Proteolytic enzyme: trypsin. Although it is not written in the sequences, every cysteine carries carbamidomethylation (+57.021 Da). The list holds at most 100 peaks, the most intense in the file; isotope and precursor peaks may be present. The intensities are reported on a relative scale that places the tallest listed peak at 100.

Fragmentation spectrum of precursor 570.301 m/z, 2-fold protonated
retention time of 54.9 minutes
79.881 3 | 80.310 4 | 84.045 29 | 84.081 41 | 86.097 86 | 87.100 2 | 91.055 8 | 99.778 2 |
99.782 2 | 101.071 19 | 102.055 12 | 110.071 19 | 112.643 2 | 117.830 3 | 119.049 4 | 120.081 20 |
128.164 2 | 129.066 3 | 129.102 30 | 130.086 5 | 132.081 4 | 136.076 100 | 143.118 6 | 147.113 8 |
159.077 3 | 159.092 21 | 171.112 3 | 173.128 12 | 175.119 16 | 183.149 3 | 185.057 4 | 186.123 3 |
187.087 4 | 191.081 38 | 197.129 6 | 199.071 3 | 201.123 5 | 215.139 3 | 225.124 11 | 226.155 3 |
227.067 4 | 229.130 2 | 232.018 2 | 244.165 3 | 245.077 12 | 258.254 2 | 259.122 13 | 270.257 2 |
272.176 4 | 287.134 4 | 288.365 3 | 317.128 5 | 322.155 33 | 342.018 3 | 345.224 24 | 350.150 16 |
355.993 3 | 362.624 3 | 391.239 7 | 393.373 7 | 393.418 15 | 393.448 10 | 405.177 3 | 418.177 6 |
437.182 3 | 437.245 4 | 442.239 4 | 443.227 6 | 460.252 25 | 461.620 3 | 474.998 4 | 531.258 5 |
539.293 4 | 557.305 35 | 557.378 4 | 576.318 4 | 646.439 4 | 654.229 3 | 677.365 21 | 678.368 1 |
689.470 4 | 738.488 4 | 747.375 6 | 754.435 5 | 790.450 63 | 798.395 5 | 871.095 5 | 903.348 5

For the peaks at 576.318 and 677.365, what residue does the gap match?
Gap 101.047: threonine (T), residue mass 101.048.

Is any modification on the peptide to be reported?
Modifications to report: none.

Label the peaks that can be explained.
- 147.113: y1
- 391.239: y3
- 576.318: y5
- 677.365: y6
- 790.450: y7
- 350.150: b2
- 129.102: y1-H2O
- 130.086: y1-NH3
- 322.155: a2
- 287.134: int TGQ
- 317.128: int GQM
- 418.177: int TGQM
- 84.045: imm. Q-NH3
- 84.081: imm. K-NH3
- 86.097: imm. L/I
- 101.071: imm. Q
- 136.076: imm. Y
- 159.092: imm. W
- 87.100: imm. L/I isotope
- 678.368: y6 isotope

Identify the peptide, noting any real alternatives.
1) YWITGQMLK: 0.98

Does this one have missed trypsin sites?
Zero missed sites.

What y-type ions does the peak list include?
y1, y3, y5, y6 and y7.

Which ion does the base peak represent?
The annotation at m/z 136.076 is imm. Y, which stands for the immonium ion of tyrosine.

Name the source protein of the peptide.
Cadherin domain-containing protein (A0A5K4EDH1), residues 1134 to 1142.